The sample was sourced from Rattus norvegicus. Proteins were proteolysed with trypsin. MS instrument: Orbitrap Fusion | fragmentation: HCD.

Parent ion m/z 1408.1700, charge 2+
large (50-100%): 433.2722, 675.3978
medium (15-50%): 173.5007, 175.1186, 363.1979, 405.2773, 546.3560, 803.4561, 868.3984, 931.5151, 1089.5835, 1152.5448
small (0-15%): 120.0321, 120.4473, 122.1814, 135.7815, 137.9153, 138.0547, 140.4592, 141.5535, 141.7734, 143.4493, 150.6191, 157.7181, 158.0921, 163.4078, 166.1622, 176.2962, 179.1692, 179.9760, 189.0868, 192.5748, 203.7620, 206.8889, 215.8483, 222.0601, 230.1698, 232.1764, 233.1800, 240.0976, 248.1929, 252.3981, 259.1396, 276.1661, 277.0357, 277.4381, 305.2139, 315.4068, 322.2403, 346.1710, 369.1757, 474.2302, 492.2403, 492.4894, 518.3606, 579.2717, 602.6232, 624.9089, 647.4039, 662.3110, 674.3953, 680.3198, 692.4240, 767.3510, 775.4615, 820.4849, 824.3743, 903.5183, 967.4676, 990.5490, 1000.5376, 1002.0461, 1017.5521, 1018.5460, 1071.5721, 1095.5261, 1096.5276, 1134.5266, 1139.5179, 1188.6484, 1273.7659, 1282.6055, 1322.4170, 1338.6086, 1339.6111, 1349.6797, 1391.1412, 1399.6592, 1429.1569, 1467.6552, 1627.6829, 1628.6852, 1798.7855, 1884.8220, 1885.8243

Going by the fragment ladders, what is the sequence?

The uncharged mass of the precursor at m/z 1408.1700 (2+) is 2814.325 Da.

Here is the y series, read from the C-terminus and starting from water plus a proton (19.018):
y1 175.1186: +156.1008 = R
y2 276.1661: +101.0475 = T
y3 363.1979: +87.0318 = S
y4 492.2403: +129.0424 = E
y5 579.2717: +87.0314 = S
y6 680.3198: +101.0481 = T
y7 767.3510: +87.0312 = S
y8 868.3984: +101.0474 = T
y9 967.4676: +99.0692 = V
y10 1095.5261: +128.0585 = Q
y11 1152.5448: +57.0187 = G
y? 1338.6086: +186.0638 = a mass that would fit W, or A + D, or E + G
y? 1467.6552: +129.0466 = E
y? 1627.6829: +160.0277 = C(+57.02)
y? 1884.8220: +257.1391 = a mass that would fit R + T
Gap between the last y ion and the whole peptide (MH+): 930.51 = an open gap

Series: b; read from: N-terminus; start: a proton (1.007):
b1 433.2722: +432.2649 = Q with the terminal +304.21
b2 546.3560: +113.0838 = L/I
b3 675.3978: +129.0418 = E
b4 803.4561: +128.0583 = Q
b5 931.5151: +128.0590 = Q
b6 1018.5460: +87.0309 = S
b7 1089.5835: +71.0375 = A
b8 1188.6484: +99.0649 = V

That gives [TMTpro]-QLEQQSAVC[Carbamidomethyl]E<186.0638>GQVTSTSESTR; these steps do not settle the rest. I and L are not distinguished.

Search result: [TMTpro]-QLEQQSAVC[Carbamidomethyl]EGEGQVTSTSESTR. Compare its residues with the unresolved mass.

GE weighs 186.064, for the gap of 186.0638.
Peptide mass: 2814.326 Da (calculated).

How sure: high
Peak identities:
b1 433.2722
b3 675.3978
b2 546.3560
b4 803.4561
y8 868.3984
y3 363.1979
a1 405.2773
b5 931.5151
y11 1152.5448
y1 175.1186
b7 1089.5835
cleaved tag 305.2139
y13 M+1 1339.6111
y7 767.3510
y5 579.2717
b6 1018.5460
y13 1338.6086
b8 1188.6484
p-17^2 1399.6592
a3 647.4039
a2 518.3606
a4 775.4615
y9 967.4676
y6 680.3198
y15 M+1 1628.6852
b7-18 1071.5721
y4 492.2403
a5 903.5183
y2 276.1661
b6-18 1000.5376
y15 1627.6829
y10 M+1 1096.5276
y18 1884.8220
y10 1095.5261
a6 990.5490
y14 1467.6552
int. TS 189.0868
y4-18 474.2302
y2-17 259.1396
y11-18 1134.5266
y6-18 662.3110
y3-17 346.1710
y1-17 158.0921